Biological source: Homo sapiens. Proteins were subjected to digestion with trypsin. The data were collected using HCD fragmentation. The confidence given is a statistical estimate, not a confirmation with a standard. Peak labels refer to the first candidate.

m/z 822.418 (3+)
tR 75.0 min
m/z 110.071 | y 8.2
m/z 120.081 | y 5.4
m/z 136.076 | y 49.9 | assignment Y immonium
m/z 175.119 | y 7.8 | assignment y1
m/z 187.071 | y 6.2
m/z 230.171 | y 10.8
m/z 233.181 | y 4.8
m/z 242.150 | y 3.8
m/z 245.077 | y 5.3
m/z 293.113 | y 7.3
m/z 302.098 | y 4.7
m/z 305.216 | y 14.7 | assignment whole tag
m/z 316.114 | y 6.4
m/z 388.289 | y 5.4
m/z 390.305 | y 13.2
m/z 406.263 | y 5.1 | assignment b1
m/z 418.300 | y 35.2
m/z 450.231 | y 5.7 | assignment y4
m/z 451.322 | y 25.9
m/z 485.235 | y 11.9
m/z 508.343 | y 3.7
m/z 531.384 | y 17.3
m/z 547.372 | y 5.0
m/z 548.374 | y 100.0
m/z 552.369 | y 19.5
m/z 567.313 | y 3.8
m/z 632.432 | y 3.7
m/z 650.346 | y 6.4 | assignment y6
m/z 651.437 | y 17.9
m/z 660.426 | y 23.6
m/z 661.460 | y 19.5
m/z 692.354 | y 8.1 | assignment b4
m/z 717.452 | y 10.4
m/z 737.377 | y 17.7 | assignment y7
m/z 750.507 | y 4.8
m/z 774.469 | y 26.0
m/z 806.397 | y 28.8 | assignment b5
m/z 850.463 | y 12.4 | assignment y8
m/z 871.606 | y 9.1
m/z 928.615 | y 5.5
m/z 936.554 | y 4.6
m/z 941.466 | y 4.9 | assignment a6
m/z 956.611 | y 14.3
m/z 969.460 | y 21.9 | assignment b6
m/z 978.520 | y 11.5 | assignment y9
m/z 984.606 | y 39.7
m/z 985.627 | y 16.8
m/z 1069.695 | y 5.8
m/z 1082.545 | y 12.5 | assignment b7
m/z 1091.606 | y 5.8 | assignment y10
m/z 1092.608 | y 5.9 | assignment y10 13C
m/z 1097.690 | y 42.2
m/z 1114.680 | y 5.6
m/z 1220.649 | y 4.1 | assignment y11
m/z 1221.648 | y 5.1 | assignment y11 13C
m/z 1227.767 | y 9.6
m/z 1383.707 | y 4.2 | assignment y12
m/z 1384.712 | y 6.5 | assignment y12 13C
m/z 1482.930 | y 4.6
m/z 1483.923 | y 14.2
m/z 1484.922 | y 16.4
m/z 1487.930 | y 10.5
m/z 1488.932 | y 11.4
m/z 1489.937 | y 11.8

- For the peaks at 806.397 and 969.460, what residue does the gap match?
  The residue mass of tyrosine (Y) is 163.063, which matches the gap of 163.063.

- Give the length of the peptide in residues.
  19 residues in total.

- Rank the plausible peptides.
  * [TMTpro]-TNGDNYLYEIQLSSITSSR [99%]